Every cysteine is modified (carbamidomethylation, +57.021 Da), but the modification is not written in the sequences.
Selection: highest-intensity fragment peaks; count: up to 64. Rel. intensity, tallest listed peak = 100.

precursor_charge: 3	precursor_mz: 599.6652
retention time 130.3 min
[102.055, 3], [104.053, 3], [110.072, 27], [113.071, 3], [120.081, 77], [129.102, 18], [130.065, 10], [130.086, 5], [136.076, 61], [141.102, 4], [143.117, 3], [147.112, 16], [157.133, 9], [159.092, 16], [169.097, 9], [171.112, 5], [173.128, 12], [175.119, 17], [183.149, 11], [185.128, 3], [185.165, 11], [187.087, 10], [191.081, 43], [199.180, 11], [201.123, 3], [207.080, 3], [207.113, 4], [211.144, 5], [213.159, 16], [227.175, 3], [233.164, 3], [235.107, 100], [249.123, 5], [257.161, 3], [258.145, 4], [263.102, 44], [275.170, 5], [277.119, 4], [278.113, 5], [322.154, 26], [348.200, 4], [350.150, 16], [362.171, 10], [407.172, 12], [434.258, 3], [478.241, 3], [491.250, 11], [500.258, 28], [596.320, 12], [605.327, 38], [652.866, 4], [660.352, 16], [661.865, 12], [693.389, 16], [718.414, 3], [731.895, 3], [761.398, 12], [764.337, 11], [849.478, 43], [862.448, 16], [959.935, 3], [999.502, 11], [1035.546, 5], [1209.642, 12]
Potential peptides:
#1 DFVIIPLHTTPETSVK	confident
Modified residues: none | Molecular formula: C83H133N19O25 | Theoretical neutral mass: 1795.9720 Da | Share of listed intensity explained: 58% | Bond coverage: 10 of 15 | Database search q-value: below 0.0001 | Residues the ladder does not order: D1-F2, P6-L7, P11-E12, T13-V15
Ions assigned:
  102.055 E immonium
  110.072 H immonium
  120.081 F immonium
  129.102 y1-18
  130.086 y1-17
  147.112 y1
  183.149 internal IP-28
  185.165 internal VI-28
  199.180 internal II-28
  211.144 internal IP
  213.159 internal VI
  227.175 internal II
  235.107 a2
  263.102 b2
  348.200 internal PLH
  362.171 b3
  434.258 y4
  491.250 y9-18^2
  500.258 y9^2
  596.320 y11-18^2
  605.327 y11^2
  652.866 y12-18^2
  660.352 y6
  661.865 y12^2
  718.414 y13^2
  761.398 y7
  862.448 y8
  999.502 y9
  1209.642 y11

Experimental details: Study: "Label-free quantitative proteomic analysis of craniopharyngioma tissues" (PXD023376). The sample was prepared from Homo sapiens. Digestion was done with trypsin. Instrument: Q Exactive Plus, HCD.